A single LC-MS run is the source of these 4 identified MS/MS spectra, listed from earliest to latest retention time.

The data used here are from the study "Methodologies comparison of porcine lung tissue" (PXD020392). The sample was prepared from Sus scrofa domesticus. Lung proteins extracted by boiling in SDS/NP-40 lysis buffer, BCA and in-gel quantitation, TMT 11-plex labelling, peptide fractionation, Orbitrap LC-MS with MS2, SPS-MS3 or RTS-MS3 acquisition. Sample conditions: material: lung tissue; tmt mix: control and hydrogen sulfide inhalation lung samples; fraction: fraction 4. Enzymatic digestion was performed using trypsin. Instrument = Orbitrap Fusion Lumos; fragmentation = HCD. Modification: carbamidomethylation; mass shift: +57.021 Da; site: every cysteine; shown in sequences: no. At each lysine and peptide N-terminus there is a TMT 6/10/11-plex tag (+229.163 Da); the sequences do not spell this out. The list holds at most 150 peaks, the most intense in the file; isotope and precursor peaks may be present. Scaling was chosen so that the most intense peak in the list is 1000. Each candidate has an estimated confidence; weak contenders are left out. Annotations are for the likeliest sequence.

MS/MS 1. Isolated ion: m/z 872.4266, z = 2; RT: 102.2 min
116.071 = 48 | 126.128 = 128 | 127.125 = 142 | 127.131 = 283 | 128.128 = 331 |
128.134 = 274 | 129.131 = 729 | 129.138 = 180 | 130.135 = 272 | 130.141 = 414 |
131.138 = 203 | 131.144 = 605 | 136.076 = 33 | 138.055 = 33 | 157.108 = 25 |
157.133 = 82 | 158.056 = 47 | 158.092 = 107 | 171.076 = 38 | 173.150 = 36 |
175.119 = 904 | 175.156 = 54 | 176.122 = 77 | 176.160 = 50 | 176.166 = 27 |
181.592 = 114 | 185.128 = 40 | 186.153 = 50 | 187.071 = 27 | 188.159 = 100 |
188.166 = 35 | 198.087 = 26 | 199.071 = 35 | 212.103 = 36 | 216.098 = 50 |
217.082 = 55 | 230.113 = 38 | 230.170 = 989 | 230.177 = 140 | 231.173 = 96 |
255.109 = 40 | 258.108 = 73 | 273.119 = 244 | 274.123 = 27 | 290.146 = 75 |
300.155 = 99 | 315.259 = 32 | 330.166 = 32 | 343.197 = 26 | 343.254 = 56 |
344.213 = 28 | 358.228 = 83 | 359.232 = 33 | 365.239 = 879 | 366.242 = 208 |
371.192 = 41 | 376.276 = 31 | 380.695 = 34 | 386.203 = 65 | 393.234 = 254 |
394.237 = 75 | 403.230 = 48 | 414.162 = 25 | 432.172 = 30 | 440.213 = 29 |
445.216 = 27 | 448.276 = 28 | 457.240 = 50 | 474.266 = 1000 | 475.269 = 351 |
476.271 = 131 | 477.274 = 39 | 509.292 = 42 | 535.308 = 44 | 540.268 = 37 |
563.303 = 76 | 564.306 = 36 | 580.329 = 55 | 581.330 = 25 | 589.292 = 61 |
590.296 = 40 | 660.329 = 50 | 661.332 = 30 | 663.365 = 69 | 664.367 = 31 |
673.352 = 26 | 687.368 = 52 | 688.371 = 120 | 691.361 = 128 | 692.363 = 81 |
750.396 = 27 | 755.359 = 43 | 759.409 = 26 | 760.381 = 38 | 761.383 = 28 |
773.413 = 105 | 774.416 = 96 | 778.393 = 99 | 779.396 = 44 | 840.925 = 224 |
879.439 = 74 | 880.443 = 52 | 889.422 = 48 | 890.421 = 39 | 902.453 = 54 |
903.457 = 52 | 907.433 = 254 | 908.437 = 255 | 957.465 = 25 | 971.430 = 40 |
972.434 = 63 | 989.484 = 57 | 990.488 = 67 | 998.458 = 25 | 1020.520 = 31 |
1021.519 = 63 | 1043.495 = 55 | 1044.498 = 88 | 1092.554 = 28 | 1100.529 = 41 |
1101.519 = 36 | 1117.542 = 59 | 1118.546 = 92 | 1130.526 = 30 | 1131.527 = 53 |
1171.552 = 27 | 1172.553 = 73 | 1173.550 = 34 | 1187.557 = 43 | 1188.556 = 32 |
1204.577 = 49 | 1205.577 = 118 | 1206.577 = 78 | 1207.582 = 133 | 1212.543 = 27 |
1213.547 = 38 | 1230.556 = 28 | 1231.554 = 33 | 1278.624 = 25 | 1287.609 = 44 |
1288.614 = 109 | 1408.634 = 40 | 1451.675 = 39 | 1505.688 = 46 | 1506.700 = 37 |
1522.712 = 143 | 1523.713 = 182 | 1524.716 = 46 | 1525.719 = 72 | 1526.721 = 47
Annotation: 175.12 (y1 +R); 290.15 (y2 +D); 403.23 (y3 +I); 474.27 (y4 +A); 589.29 (y5 +D); 660.33 (y6 +A); 773.41 (y7 +I); 902.45 (y8 +E); 989.48 (y9 +S); 1117.54 (y10 +Q); 1204.58 (y11 +S); 393.23 (b1 +Y); 540.27 (b2 +M[Oxidation]); 755.36 (b4 +SQ); 971.43 (b6 +SE); 157.11 (y1-H2O); 158.09 (y1-NH3); 273.12 (y2-NH3); 386.20 (y3-NH3); 457.24 (y4-NH3); 1100.53 (y10-NH3); 1187.56 (y11-NH3); 1287.61 (y12-CH4SO); 476.27 (b2-CH4SO); 563.30 (b3-CH4SO); 691.36 (b4-CH4SO); 778.39 (b5-CH4SO); 907.43 (b6-CH4SO); 1020.52 (b7-CH4SO); 1206.58 (b9-CH4SO); 365.24 (a1); 157.13 (internal IA-CO); 185.13 (internal IA); 187.07 (internal AD); 198.09 (internal SQ-H2O); 199.07 (internal SE-H2O); 216.10 (internal SQ); 217.08 (internal SE); 258.11 (internal ADA); 300.16 (internal IAD); 330.17 (internal SEI); 371.19 (internal IADA); 432.17 (internal SQSE); 136.08 (imm. Y); 230.17 (whole tag); 126.13 (reporter ion); 127.13 (reporter ion); 127.13 (reporter ion); 128.13 (reporter ion); 128.13 (reporter ion); 129.13 (reporter ion); 129.14 (reporter ion); 130.14 (reporter ion); 130.14 (reporter ion); 131.14 (reporter ion); 131.14 (reporter ion); 176.12 (y1 13C); 231.17 (whole tag 13C); 274.12 (y2-NH3 13C); 366.24 (a1 13C); 394.24 (b1 13C); 475.27 (y4 13C); 477.27 (b2-CH4SO 13C); 564.31 (b3-CH4SO 13C); 590.30 (y5 13C); 661.33 (y6 13C); 692.36 (b4-CH4SO 13C); 774.42 (y7 13C); 779.40 (b5-CH4SO 13C); 903.46 (y8 13C); 908.44 (b6-CH4SO 13C); 990.49 (y9 13C); 1188.56 (y11-NH3 13C)
Assignment: YM[Oxidation]SQSEIADAIDR - 0.99
Modified residues: oxidation on M2
Chemical formula: C70[13C]4H119N18[15N]O27S
Calculated monoisotopic mass: 1742.8348 Da
Share of listed intensity explained: 74%

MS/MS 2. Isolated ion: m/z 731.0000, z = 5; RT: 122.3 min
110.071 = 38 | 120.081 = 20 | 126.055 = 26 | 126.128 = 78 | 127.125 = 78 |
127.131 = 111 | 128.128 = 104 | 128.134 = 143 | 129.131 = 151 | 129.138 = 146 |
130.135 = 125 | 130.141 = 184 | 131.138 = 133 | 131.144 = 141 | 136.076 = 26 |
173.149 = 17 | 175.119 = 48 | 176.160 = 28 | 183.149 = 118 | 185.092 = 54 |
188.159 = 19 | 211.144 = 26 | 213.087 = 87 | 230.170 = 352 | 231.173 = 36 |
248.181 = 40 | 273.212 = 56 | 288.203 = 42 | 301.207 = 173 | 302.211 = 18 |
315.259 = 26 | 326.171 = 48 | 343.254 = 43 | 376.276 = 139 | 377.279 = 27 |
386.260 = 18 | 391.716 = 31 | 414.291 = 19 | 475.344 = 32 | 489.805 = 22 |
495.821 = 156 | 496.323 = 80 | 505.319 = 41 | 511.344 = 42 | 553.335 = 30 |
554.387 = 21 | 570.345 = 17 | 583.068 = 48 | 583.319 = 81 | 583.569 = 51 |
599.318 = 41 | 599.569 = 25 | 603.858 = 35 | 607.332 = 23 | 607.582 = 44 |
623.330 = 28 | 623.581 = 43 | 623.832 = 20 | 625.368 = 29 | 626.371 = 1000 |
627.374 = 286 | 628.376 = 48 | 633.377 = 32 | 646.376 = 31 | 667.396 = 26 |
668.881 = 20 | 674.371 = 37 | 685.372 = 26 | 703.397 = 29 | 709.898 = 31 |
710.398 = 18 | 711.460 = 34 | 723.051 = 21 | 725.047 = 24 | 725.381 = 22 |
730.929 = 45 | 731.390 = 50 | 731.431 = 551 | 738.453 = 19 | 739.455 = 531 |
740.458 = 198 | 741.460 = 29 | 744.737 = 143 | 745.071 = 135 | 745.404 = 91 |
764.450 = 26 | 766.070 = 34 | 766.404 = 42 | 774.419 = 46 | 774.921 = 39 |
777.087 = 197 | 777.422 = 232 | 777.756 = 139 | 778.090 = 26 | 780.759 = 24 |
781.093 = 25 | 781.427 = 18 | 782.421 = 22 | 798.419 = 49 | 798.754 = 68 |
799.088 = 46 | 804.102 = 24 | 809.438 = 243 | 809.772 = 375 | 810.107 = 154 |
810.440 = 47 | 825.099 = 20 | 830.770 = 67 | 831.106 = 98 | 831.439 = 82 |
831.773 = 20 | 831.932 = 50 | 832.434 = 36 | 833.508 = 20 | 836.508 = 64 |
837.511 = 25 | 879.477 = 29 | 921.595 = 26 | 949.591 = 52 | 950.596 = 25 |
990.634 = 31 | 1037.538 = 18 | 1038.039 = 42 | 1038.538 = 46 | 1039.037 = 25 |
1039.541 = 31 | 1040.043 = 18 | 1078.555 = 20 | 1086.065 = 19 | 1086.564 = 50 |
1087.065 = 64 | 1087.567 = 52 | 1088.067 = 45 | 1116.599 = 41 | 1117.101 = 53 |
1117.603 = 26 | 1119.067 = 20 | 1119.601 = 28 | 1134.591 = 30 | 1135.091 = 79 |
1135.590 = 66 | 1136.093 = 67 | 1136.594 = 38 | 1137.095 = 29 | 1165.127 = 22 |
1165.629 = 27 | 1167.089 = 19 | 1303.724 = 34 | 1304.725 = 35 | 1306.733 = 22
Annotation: 376.28 (y1 +K); 505.32 (y2 +E); 633.38 (y3 +Q); 990.63 (y4 +K); 495.82 (y4^2); 553.34 (y5^2 +D); 603.86 (y6^2 +T); 766.07 (y13^3); 798.42 (y14^3 +P); 830.77 (y15^3 +P); 301.21 (b1 +A); 511.34 (b3 +PL); 626.37 (b4 +D); 739.46 (b5 +I); 836.51 (b6 +P); 949.59 (b7 +I); 273.21 (a1); 711.46 (a5); 921.60 (a7); 183.15 (internal PL-CO); 185.09 (internal PD-CO); 211.14 (internal PL); 213.09 (internal PD); 326.17 (internal PLD); 570.35 (internal PKD); 667.40 (internal PPKD); 685.37 (internal PKDD); 764.45 (internal PPPKD); 782.42 (internal PPKDD); 879.48 (internal PPPKDD); 230.17 (whole tag); 126.13 (reporter ion); 127.13 (reporter ion); 127.13 (reporter ion); 128.13 (reporter ion); 128.13 (reporter ion); 129.13 (reporter ion); 129.14 (reporter ion); 130.14 (reporter ion); 130.14 (reporter ion); 131.14 (reporter ion); 131.14 (reporter ion); 231.17 (whole tag 13C); 302.21 (b1 13C); 377.28 (y1 13C); 496.32 (y4^2 13C); 627.37 (b4 13C); 628.38 (b4 13C2); 740.46 (b5 13C); 741.46 (b5 13C2); 766.40 (y13^3 13C); 798.75 (y14^3 13C); 799.09 (y14^3 13C2); 831.11 (y15^3 13C); 831.44 (y15^3 13C2); 831.77 (y15^3 13C3); 837.51 (b6 13C); 950.60 (b7 13C)
Assignment: APLDIPIPDPPPKDDEM[Oxidation]ETDKQEK - 0.98
Modified residues: oxidation on M17
Chemical formula: C150[13C]16H268N32[15N]4O52S
Calculated monoisotopic mass: 3649.9572 Da
Share of listed intensity explained: 54%

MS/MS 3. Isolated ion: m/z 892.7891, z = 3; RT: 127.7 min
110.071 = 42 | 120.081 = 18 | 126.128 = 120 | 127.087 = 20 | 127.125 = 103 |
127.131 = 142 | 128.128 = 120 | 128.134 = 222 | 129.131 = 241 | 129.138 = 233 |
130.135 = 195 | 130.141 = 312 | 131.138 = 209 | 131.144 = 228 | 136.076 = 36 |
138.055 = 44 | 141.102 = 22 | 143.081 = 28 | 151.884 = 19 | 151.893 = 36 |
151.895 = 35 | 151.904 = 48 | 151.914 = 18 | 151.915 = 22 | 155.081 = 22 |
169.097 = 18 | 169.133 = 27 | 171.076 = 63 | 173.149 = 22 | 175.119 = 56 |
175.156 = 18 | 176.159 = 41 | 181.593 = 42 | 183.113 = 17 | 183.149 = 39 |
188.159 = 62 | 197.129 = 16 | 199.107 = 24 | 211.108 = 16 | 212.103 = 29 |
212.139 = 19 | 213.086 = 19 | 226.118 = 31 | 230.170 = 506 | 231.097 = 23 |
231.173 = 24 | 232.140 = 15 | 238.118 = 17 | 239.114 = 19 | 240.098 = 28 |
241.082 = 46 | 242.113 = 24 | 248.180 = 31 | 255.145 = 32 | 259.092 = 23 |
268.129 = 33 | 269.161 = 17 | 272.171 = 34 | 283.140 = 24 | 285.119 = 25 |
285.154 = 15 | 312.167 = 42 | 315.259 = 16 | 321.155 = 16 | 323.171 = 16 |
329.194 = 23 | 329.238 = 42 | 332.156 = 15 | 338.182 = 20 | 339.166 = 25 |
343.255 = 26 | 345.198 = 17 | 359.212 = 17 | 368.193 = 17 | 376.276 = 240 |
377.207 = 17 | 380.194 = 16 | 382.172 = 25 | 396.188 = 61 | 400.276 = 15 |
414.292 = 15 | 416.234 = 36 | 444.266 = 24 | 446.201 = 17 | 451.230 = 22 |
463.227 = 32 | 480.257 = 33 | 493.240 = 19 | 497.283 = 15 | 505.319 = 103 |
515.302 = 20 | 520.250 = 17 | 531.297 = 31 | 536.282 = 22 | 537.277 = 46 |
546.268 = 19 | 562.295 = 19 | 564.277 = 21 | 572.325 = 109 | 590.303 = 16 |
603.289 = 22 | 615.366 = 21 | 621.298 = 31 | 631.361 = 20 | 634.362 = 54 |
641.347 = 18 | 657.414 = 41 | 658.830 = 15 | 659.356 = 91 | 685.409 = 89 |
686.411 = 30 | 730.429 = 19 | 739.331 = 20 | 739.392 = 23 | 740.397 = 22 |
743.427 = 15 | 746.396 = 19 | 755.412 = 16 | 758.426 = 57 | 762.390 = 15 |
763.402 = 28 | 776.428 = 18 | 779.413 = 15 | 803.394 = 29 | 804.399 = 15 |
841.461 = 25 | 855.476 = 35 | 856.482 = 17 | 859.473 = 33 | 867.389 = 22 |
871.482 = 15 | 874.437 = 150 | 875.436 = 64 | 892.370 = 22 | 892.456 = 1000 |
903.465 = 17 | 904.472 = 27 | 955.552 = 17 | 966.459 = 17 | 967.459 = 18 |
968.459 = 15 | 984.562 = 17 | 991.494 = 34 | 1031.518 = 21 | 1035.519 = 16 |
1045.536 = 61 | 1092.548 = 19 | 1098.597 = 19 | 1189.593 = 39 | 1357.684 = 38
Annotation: 175.12 (y1 +R); 232.14 (y2 +G); 345.20 (b1 +D); 444.27 (b2 +V); 531.30 (b3 +S); 659.36 (b4 +Q); 758.43 (b5 +V); 859.47 (b6 +T); 1045.54 (b8 +EG); 590.30 (y5-CH4SO); 746.40 (y7-CH4SO); 991.49 (y10-CH4SO); 1092.55 (y11-CH4SO); 1189.59 (y12-CH4SO); 1357.68 (y14-CH4SO); 641.35 (b4-H2O); 841.46 (b6-H2O); 631.36 (a4); 730.43 (a5); 120.08 (imm. F); 230.17 (whole tag); 126.13 (reporter ion); 127.13 (reporter ion); 127.13 (reporter ion); 128.13 (reporter ion); 128.13 (reporter ion); 129.13 (reporter ion); 129.14 (reporter ion); 130.14 (reporter ion); 130.14 (reporter ion); 131.14 (reporter ion); 131.14 (reporter ion); 231.17 (whole tag 13C)
Assignment: DVSQVTEGPIPAPTSGTGVFQM[Oxidation]GR - 0.90
Modified residues: oxidation on M22
Chemical formula: C112[13C]4H187N30[15N]O39S
Calculated monoisotopic mass: 2675.3428 Da
Share of listed intensity explained: 42%

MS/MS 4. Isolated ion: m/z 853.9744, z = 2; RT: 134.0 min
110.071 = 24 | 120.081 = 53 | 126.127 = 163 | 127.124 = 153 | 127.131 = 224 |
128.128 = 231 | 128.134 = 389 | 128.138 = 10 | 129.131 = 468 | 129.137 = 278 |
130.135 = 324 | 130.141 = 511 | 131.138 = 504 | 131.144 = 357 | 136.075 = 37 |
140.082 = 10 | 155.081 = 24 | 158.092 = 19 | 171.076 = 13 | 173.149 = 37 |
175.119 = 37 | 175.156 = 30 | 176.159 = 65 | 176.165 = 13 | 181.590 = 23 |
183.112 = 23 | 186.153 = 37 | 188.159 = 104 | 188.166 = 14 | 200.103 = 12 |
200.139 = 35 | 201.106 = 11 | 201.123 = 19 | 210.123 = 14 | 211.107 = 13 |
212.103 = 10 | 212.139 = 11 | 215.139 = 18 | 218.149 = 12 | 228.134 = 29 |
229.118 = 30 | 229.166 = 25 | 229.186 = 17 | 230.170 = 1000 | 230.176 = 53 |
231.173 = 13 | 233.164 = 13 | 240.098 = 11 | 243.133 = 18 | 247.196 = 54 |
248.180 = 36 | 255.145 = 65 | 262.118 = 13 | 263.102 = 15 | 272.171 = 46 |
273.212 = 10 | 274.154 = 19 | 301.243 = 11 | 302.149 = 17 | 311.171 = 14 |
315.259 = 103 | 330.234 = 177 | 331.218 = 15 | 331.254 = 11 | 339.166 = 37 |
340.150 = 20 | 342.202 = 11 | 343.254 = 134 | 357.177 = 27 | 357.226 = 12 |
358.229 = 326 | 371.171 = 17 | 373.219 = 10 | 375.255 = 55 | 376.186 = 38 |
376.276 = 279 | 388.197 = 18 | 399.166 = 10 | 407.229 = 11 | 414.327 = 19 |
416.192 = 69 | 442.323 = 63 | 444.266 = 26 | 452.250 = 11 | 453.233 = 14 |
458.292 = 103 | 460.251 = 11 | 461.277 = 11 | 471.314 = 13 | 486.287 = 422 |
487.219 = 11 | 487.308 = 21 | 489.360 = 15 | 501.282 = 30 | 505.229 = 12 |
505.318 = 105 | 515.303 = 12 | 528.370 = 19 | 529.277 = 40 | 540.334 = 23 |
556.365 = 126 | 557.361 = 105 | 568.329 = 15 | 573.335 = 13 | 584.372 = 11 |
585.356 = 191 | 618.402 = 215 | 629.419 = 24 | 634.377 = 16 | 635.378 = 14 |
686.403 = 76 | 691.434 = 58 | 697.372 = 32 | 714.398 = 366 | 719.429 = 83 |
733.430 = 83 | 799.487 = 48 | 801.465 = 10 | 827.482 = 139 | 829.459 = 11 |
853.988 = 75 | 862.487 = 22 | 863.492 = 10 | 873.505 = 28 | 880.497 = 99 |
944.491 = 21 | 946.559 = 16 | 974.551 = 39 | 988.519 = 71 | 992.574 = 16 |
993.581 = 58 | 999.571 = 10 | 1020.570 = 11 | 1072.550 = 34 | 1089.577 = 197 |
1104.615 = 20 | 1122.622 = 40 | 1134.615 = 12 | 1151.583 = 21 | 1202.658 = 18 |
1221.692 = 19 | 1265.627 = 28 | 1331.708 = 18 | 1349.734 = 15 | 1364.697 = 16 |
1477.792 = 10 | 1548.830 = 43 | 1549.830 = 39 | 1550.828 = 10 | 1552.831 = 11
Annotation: 175.12 (y1 +R); 272.17 (y2 +P); 373.22 (y3 +T); 460.25 (y4 +S); 573.34 (y5 +I); 988.52 (y9); 1151.58 (y10 +Y); 1265.63 (y11 +N); 1364.70 (y12 +V); 343.25 (b1 +L); 442.32 (b2 +V); 556.37 (b3 +N); 719.43 (b4 +Y); 873.51 (b6 +PG); 1020.57 (b7 +F); 1134.62 (b8 +N); 158.09 (y1-NH3); 255.15 (y2-NH3); 315.26 (a1); 414.33 (a2); 528.37 (a3); 691.43 (a4); 992.57 (a7); 120.08 (imm. F); 136.08 (imm. Y); 230.17 (whole tag); 126.13 (reporter ion); 127.12 (reporter ion); 127.13 (reporter ion); 128.13 (reporter ion); 128.13 (reporter ion); 128.14 (reporter ion); 129.13 (reporter ion); 129.14 (reporter ion); 130.14 (reporter ion); 130.14 (reporter ion); 131.14 (reporter ion); 131.14 (reporter ion); 231.17 (whole tag 13C)
Assignment: LVNYPGFNISTPR - 0.90
Modified residues: only the fixed ones
Chemical formula: C76[13C]4H124N19[15N]O21
Calculated monoisotopic mass: 1705.9354 Da
Share of listed intensity explained: 53%
Probably co-isolated: QQVELFDLEK/2 at m/z 853.99, with 376.28 (y1); 486.29 (b2); 505.32 (y2); 585.36 (b3); 618.40 (y3); 714.40 (b4); 733.43 (y4); 827.48 (b5); 880.50 (y5); 974.55 (b6); 993.58 (y6); 1089.58 (b7); 1122.62 (y7); 1202.66 (b8); 1221.69 (y8); 1331.71 (b9)